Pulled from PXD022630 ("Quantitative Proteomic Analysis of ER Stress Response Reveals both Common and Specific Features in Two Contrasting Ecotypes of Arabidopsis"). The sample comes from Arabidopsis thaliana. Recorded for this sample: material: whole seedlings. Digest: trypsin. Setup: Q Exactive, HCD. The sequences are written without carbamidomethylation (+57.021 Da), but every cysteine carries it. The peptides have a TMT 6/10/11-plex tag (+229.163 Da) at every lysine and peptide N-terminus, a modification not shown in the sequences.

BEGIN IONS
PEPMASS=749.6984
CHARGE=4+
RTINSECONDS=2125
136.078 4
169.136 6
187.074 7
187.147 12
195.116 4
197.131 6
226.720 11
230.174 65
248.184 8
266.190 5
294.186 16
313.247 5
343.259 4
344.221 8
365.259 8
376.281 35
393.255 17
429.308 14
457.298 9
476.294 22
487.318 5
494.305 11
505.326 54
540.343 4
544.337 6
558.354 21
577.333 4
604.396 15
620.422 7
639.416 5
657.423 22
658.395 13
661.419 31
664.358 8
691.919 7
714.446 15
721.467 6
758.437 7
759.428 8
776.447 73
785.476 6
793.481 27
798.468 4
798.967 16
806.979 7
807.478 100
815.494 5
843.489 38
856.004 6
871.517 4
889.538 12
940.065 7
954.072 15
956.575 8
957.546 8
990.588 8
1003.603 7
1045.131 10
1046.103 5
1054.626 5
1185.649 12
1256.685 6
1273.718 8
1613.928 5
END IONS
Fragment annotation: y1 +K (376.281), y2 +E (505.326), y3 +V (604.396), y4 +G (661.419), y5 +N(deam) (776.447), y6 +L (889.538), y7 +T (990.588), y11(2+) (691.919), b1 +N (344.221), b3 +LT (558.354), b4 +V (657.423), b5 +G (714.446), b6 +E (843.489), b7 +L (956.575), b9 +ND (1185.649), b10 +A (1256.685), b11(2+) +K (807.478), b12(2+) +P (856.004), b14(2+) +PV (954.072), b15(2+) +V (1003.603), y2-H2O (487.318), y3-NH3(2+) (294.186), y5-H2O (758.437), y6-H2O (871.517), b3-H2O (540.343), b4-H2O (639.416), b11-H2O(2+) (798.468), b11-NH3(2+) (798.967), b16-H2O(2+) (1045.131), a2 (429.308), a6 (815.494), int. PV-CO (169.136), int. GE (187.074), int. PP (195.116), int. PV (197.131), int. PPVV (393.255), int. PPVVT (494.305), int. DAK (544.337), intact tag (230.174)
Peptide candidates:
1. NLTVGELNDAKPPVVTLN(deam)GVEK, very strong
Modifications: deamidation on N18
Elemental formula: C125[13C]12H230N29[15N]3O41
Theoretical neutral mass: 2994.7210 Da
Error: +14.5 ppm
Cleavages seen: 18 of 21
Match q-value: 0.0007
Neutral mass: 2994.764 Da
Order not shown by the fragments: L2-T3, N8-D9, P13-V14